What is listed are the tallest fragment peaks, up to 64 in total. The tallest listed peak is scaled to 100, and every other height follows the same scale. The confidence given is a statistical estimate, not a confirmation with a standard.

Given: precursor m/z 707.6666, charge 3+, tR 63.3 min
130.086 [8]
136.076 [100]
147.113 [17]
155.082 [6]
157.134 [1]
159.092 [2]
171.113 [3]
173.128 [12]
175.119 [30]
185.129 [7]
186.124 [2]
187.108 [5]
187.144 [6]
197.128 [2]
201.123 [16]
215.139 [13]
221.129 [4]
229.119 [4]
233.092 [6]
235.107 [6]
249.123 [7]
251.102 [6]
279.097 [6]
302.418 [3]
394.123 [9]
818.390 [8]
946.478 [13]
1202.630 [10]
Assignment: YDDFTFEAGKKYTFTMR selected as M+1
Confidence: fairly high
Close rivals: none found
Molecular formula: C98H138N22O29S
Monoisotopic mass: 2118.9721 Da
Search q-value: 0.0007
Observed mass: 2119.978 Da (M+1 peak)
Labelled peaks:
130.086 [8] ?
136.076 [100] Y immonium
147.113 [17] ?
155.082 [6] ?
157.134 [1] ?
159.092 [2] ?
171.113 [3] ?
173.128 [12] ?
175.119 [30] y1
185.129 [7] ?
186.124 [2] int(GK)
187.108 [5] ?
187.144 [6] ?
197.128 [2] ?
201.123 [16] ?
215.139 [13] ?
221.129 [4] int(FT-CO)
229.119 [4] ?
233.092 [6] ?
235.107 [6] ?
249.123 [7] int(FT)
251.102 [6] a2
279.097 [6] b2
302.418 [3] ?
394.123 [9] b3
818.390 [8] y6
946.478 [13] y7
1202.630 [10] y10

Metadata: Cleavage enzyme: trypsin. Note that the instrument was Q Exactive.